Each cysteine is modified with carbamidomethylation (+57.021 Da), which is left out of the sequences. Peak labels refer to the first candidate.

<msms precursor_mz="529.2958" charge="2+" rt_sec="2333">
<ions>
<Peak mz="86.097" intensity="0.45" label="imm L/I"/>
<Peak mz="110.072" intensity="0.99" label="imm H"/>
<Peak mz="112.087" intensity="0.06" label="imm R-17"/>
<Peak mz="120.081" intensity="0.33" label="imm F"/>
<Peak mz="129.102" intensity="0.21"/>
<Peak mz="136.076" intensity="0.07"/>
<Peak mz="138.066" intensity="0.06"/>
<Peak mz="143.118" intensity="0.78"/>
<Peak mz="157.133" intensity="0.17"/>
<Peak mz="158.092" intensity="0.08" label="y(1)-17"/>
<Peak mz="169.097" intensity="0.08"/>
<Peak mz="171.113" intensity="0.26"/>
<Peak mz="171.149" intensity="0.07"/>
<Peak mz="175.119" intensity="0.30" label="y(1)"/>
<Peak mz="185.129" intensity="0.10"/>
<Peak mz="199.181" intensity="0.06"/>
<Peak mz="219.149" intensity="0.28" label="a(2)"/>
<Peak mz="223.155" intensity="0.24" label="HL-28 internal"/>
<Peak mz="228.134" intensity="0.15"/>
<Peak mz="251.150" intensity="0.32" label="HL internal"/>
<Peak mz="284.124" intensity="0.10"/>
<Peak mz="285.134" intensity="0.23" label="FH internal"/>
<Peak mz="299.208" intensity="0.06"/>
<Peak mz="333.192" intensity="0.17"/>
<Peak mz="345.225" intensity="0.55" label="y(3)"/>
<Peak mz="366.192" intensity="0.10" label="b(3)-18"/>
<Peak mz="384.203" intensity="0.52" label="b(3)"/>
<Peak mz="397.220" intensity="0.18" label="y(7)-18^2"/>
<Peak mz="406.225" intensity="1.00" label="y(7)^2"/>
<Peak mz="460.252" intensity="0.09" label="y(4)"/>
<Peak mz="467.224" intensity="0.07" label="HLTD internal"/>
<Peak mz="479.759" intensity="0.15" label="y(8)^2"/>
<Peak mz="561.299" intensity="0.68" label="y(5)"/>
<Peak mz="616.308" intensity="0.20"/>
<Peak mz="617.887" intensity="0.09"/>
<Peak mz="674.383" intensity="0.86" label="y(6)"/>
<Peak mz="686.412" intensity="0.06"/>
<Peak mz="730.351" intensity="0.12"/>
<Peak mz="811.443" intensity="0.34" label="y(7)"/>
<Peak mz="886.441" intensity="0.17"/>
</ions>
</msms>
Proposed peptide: VFHLTDLGR (0.99)
Modifications: none
Theoretical neutral mass: 1056.5716 Da
Backbone bonds with an ion: 7 of 8
Species: Frankia alni
Stretches of unproven order: L7-G8
Likely co-fragmented peptide: AVGVNPADWK, 2+, precursor 528.78. Ions: 171.113 (b(2)); 228.134 (b(3)); 333.192 (y(2)); 616.308 (y(5)); 730.351 (y(6)); 886.441 (y(8))

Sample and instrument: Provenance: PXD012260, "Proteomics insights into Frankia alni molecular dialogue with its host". Sampled organism(s): Frankia alni ACN14a. Sample conditions: strain: ACN14a. The sample was digested using trypsin. Instrument used: Q Exactive.